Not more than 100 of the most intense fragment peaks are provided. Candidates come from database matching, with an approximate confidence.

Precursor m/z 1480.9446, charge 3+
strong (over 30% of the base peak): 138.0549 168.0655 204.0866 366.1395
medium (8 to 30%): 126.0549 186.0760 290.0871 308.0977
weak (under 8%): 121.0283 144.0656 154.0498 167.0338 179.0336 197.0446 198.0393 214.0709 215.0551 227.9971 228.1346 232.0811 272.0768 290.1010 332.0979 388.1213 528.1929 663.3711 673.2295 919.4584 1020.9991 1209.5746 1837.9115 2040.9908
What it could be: not identified
Precursor neutral mass: 4439.812 Da

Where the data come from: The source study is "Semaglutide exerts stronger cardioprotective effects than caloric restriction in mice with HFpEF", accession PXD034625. The sample comes from Mus musculus. Sample conditions: material: blood plasma. The digestion used trypsin. Fragmentation = HCD.